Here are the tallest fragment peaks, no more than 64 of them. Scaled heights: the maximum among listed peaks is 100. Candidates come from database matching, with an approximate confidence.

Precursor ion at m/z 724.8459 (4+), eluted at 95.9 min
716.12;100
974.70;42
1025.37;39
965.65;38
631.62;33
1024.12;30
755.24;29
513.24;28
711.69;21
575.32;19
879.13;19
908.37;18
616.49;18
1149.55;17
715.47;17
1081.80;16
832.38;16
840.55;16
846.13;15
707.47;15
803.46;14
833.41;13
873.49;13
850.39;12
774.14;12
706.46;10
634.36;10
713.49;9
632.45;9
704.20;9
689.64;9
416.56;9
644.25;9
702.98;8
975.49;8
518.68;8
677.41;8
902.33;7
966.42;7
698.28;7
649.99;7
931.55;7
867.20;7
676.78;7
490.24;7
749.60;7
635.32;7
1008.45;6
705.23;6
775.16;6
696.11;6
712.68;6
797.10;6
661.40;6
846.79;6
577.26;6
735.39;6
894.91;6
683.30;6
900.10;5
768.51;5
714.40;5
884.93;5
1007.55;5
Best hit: VKNEMLTSLQTHFTDDSVDTGSEVSR - 0.90
Modifications: none; Chemical formula: C120H194N34O47S; Mass error: -0.4 ppm; Matched intensity: 31%; Bonds covered: 9 of 25; Order taken from the database: V1-L6, T7-D15, D16-S17, E23-S25
Fragment annotation: 490.24 [y(4)], 577.26 [y(5)], 634.36 [y(6)], 698.28 [b(6)-NH3], 715.47 [b(6)], 735.39 [y(7)], 755.24 [b(20)^3+], 774.14 [b(21)^3+], 832.38 [y(8)-H2O], 850.39 [y(8)], 873.49 [b(15)^2+], 908.37 [b(25)^3+], 965.65 [b(17)-H2O^2+], 974.70 [b(17)^2+], 1024.12 [b(18)^2+], 1081.80 [b(19)^2+]

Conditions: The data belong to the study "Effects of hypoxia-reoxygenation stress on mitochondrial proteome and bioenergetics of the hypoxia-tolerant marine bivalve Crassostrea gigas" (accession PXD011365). The sample was obtained from Magallana gigas. Experimental condition: material: gill mitochondria; extract: phosphoprotein-enriched mitochondrial proteins. Protease used: trypsin. Spectra were acquired by CID fragmentation. Fragment masses are of low resolution, good to about 0.5 m/z.